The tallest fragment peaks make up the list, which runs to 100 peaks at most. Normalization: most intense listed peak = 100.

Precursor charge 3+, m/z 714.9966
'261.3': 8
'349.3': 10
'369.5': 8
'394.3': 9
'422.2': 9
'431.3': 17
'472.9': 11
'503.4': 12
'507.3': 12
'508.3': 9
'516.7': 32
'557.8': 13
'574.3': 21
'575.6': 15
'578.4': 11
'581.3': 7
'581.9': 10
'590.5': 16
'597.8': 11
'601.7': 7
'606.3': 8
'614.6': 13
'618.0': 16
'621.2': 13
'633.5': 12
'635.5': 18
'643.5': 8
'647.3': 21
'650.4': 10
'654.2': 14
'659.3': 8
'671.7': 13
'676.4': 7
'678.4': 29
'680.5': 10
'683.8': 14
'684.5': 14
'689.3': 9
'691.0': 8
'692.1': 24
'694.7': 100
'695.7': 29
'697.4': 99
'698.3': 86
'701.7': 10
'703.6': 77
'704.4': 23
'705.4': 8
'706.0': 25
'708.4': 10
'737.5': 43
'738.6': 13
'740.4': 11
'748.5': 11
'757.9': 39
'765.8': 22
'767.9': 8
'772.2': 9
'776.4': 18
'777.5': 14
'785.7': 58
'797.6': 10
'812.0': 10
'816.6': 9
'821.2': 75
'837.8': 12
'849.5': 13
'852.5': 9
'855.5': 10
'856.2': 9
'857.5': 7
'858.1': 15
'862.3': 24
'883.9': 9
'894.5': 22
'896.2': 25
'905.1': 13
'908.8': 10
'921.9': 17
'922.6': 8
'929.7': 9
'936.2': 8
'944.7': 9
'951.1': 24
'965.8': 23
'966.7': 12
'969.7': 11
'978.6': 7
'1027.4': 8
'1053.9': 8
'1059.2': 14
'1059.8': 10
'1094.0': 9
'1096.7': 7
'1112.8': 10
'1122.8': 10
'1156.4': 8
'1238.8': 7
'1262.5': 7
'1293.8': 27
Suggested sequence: RWSPSGTDGSFDIYASDGPK (prob. 99%)
Molecular formula: C94H135N25O33 | Calculated mass: 2141.9654 Da | Error: +1.2 ppm | Matched intensity: 22% | Bond coverage: 8 of 19 | Source protein: Uncharacterized protein (SELMODRAFT_444171, D8S7J3) | Position in protein: 112-131 | Measured neutral mass: 2141.968 Da | Stretches of unproven order: R1-S5, G6-G9, S16-K20
Assignments: 472.9: b9^2; 503.4: y5; 516.7: b10^2; 574.3: y6; 614.6: b5; 643.5: a6; 737.5: y7; 738.6: y7 M+1; 765.8: y15^2; 785.7: b14^2; 821.2: b15^2; 944.7: b9; 965.8: y9; 966.7: y9 M+1; 1112.8: y10; 1238.8: y12-H2O; 1293.8: b12

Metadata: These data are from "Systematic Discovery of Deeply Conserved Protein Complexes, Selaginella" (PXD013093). Species: Selaginella moellendorffii. Sample details: run type: fraction series; material: green tissue; extract: native protein extract, size exclusion chromatography; fraction: SEC fraction 40. Enzymatic digestion was performed using trypsin. Source instrument: Orbitrap Fusion Lumos. Fragment masses are of low resolution, good to about 0.5 m/z.